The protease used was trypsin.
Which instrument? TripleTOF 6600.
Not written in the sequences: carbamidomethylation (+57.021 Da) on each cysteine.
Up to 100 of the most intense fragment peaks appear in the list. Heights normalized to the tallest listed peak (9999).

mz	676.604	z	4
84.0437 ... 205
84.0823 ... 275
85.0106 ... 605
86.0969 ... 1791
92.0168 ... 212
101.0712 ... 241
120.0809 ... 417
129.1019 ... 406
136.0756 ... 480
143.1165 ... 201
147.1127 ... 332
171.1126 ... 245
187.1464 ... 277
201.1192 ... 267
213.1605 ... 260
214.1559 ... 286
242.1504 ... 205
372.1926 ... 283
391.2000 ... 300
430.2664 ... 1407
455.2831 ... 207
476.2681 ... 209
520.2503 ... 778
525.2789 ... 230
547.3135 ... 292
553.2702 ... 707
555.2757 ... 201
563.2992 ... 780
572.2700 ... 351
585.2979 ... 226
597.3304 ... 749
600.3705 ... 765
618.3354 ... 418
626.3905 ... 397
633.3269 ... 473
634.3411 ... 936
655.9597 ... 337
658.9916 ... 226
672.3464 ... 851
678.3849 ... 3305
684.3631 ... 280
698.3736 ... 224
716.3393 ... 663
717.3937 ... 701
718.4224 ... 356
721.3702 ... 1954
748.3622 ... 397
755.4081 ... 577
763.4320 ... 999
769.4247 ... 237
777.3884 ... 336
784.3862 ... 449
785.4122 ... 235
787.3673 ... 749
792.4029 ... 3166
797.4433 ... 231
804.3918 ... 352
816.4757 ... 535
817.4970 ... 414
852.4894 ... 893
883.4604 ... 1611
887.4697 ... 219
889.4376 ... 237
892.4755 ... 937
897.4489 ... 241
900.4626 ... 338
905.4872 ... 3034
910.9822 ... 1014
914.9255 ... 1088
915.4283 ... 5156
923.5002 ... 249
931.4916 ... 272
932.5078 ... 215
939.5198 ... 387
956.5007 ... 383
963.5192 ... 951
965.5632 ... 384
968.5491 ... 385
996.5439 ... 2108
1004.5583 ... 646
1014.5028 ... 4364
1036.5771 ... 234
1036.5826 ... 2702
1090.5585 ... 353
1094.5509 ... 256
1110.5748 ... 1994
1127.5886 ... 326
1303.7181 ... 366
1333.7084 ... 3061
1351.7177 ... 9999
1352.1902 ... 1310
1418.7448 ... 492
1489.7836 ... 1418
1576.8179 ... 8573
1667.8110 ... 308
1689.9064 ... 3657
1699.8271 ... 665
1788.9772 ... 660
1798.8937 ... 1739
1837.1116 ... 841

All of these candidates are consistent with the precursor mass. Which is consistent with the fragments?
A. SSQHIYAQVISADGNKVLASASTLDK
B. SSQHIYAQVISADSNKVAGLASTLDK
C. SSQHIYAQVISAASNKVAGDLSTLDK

A
Ion matches (b and y): 24 for A, 17 for B and 15 for C.

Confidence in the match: confident, 99%
Assigned peaks: imm(Q-NH3) 84.0437 | imm(L/I) 86.0969 | imm(Q) 101.0712 | y1-H2O 129.1019 | imm(Y) 136.0756 | y1 147.1127 | int VI 213.1605 | y4 476.2681 | a5 525.2789 | b5 553.2702 | y5 563.2992 | y6 634.3411 | precursor-NH3++++ 672.3464 | b6 716.3393 | y7 721.3702 | y22+++ 755.4081 | b7 787.3673 | y8 792.4029 | y9-H2O 887.4697 | y9 905.4872 | b8 915.4283 | b18++ 956.5007 | y10 1004.5583 | b9 1014.5028 | b10-NH3 1110.5748 | b10 1127.5886 | y13 1303.7181 | precursor++ 1352.1902 | y14 1418.7448 | y15 1489.7836 | y16 1576.8179 | y17 1689.9064 | b16 1699.8271 | y18 1788.9772 | b17 1798.8937